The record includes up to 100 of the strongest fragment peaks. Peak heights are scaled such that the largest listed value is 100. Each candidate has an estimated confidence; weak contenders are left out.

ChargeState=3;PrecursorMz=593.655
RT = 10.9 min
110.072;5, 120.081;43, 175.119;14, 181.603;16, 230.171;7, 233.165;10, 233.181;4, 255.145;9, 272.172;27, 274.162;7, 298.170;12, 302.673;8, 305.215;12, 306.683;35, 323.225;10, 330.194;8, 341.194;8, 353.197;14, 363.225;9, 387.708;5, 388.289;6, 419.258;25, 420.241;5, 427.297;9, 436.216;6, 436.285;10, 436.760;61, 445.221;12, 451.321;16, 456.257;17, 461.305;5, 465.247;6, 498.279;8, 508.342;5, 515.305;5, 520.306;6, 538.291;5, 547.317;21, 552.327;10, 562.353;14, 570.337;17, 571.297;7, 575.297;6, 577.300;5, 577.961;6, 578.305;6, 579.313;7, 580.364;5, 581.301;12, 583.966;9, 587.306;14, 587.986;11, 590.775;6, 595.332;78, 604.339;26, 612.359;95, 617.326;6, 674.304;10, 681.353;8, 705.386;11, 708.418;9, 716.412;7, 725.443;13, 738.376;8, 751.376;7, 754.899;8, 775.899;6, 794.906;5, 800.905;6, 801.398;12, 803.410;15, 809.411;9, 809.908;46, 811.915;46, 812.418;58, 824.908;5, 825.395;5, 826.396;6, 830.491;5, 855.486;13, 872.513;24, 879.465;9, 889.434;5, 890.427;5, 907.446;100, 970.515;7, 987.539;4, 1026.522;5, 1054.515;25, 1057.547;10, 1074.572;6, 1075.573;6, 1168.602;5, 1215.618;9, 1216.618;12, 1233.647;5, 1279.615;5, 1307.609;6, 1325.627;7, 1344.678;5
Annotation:
* 907.446 = b_6
* 612.359 = y_5
* 595.332 = y_5-NH3
* 436.760 = y_7++
* 120.081 = imm(F)
* 306.683 = y_5++
* 272.172 = y_2
* 604.339 = b_3
* 1054.515 = b_7
* 419.258 = b_1
* 872.513 = y_7
* 547.317 = b_2
* 175.119 = y_1
* 855.486 = y_7-NH3
* 725.443 = y_6
* 1216.618 = y_11-NH3 13C
* 305.215 = tag ion
* 298.170 = y_5-NH3++
* 705.386 = b_4
* 1057.547 = y_9-NH3
* 708.418 = y_6-NH3
* 1215.618 = y_11-NH3
* 363.225 = y_6++
* 255.145 = y_2-NH3
* 341.194 = int. PSR
* 498.279 = y_4-NH3
* 970.515 = y_8-NH3
* 579.313 = y_10-H2O++
* 1075.573 = y_9 13C
* 1074.572 = y_9
* 890.427 = b_6-NH3
* 1026.522 = a_7
* 515.305 = y_4
* 889.434 = b_6-H2O
* 987.539 = y_8
Hits:
1. [TMTpro]-NQGTSDFLPSRPR (0.99)
PTMs: a TMTpro tag on the N-terminus; Calculated mass: 1777.9396 Da; Bonds covered: 11 of 12; From protein: Protein-lysine 6-oxidase (Lox, P28301); Residues: 265-277; Order taken from the database: S10-R11

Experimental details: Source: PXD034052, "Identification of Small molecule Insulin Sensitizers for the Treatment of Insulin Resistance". The sample originates from Mus musculus. Protein cleavage by trypsin. Spectra were acquired by HCD fragmentation; the instrument was Orbitrap Eclipse.